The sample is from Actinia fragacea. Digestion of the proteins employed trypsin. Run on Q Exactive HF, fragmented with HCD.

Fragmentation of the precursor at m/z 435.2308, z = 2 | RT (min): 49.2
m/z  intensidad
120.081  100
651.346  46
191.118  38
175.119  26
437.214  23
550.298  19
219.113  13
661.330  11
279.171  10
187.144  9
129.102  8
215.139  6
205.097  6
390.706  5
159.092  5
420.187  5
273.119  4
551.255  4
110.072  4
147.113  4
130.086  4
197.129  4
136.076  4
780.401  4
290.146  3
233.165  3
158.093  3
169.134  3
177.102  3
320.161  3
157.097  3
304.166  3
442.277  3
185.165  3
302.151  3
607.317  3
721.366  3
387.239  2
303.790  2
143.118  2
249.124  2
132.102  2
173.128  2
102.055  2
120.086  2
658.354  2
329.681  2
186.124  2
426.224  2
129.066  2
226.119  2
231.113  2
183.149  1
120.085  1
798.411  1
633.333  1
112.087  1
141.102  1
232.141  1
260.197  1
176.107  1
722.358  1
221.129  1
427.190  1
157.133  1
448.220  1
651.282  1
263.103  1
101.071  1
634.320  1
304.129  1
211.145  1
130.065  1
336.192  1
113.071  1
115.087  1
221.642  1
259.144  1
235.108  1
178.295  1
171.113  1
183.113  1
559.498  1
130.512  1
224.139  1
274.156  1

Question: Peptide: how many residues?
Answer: Peptide length = 7 residues.

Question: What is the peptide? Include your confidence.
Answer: AFTLFDR
Confidence: 0.99
Competing matches: nothing close

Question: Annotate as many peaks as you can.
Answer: y1 (175.119), y2 (290.146), y3 (437.214), y4 (550.298), y5 (651.346), y6 (798.411), b2 (219.113), b3 (320.161), y1-NH3 (158.093), y2-NH3 (273.119), y3-NH3 (420.187), y5-H2O (633.333), y5-NH3 (634.320), y6-H2O (780.401), y6-H2O^2 (390.706), b3-H2O (302.151), a2 (191.118), prec-H2O^2 (426.224), internal-TL-CO (187.144), internal-TL-H2O (197.129), internal-TL (215.139), internal-FT-CO (221.129), internal-FT-H2O (231.113), internal-FD-CO (235.108), internal-FT (249.124), internal-FD (263.103), imm(R-NH3) (112.087), imm(F) (120.081)

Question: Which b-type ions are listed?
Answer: b2 and b3.

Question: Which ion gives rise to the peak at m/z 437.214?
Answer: mz=437.214; ion=y3; description=the last 3 residues (FDR), charge 1+

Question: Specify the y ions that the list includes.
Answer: y1, y2, y3, y4, y5 and y6.

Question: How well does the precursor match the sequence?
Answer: Calc. m/z 435.2294, error +3.2 ppm.